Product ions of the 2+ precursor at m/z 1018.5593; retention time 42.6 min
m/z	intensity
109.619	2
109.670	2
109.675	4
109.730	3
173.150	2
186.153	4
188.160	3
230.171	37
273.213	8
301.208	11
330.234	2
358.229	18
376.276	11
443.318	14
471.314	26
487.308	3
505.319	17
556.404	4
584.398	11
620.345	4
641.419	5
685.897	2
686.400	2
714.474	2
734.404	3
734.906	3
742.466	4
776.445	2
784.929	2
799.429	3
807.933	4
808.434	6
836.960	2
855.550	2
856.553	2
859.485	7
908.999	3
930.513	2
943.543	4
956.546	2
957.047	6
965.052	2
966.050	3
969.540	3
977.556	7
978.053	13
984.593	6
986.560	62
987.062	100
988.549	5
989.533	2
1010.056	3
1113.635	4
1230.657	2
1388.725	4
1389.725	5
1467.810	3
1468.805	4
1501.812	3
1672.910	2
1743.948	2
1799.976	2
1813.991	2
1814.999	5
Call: (tmt)-AGLLGTLEEM(ox)RDEK(tmt)
P(correct): 99%
Modified residues: a TMT 6/10/11-plex tag on the N-terminus, oxidation on M10 and a TMT 6/10/11-plex tag on K14
Calculated mass: 2035.1025 Da
Explained intensity: 77%
Bond coverage: 13 of 13
From protein: Myosin-4 (Myh4, Q5SX39)
Species: Mus musculus
Labelled peaks:
987.062 p-CH4SO(2+) M+1
986.560 p-CH4SO(2+)
230.171 tag ion
471.314 b3
358.229 b2
505.319 y2
443.318 a3
584.398 b4
301.208 b1
376.276 y1
273.213 a1
859.485 y5-CH4SO
984.593 b8
641.419 b5
1389.725 y10-CH4SO M+1
742.466 b6
1388.725 y10-CH4SO
620.345 y3
1468.805 b12-CH4SO M+1
1113.635 b9
556.404 a4
1501.812 y11-CH4SO
487.308 y2-H2O
1010.056 p-NH3(2+)
1467.810 b12-CH4SO
330.234 a2
714.474 a6
776.445 y4
855.550 b7
1230.657 y8-CH4SO

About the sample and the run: The specimen is from Mus musculus. Conditions of this sample: strain: C57BL/6 background; material: tibialis anterior muscle; health: mixed: healthy and Duchenne muscular dystrophy models; time: 16 weeks of age; multiplexed genotypes: wild type, mdx, mdx52 (3 mice each); fraction: IEF fraction 63. Peptides were produced with trypsin as the protease. Setup: Q Exactive, HCD.